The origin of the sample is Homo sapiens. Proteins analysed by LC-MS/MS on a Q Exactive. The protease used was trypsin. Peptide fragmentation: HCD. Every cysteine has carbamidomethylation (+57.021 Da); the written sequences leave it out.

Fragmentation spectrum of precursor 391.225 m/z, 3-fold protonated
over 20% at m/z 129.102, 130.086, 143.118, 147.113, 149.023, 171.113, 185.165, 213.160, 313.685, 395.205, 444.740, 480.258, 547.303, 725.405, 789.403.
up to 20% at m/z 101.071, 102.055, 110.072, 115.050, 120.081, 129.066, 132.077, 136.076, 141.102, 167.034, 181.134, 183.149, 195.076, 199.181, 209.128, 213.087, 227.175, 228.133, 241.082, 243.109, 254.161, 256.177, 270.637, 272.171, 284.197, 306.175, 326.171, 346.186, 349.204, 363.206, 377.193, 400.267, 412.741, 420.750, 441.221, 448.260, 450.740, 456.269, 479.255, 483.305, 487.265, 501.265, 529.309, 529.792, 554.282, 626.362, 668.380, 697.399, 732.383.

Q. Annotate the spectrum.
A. 101.071 -> imm(Q) | 129.102 -> y1-H2O | 130.086 -> y1-NH3 | 147.113 -> y1 | 185.165 -> a2 | 213.160 -> b2 | 228.133 -> internal AVG | 243.109 -> internal GGQ | 284.197 -> b3 | 363.206 -> y7-CH4SO++ | 395.205 -> y7++ | 412.741 -> y8-CH4SO++ | 444.740 -> y8++ | 448.260 -> y9-CH4SO++ | 480.258 -> y9++ | 483.305 -> y4-CH4SO | 529.792 -> y10++ | 547.303 -> y4 | 668.380 -> y6-CH4SO | 725.405 -> y7-CH4SO | 732.383 -> y6 | 789.403 -> y7

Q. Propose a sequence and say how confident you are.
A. LVAVGGQPRM(+15.99)K
Confidence in the match: almost certain, 99%

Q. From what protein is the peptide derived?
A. Nicotinate phosphoribosyltransferase (NAPRT, Q6XQN6), residues 397 to 407.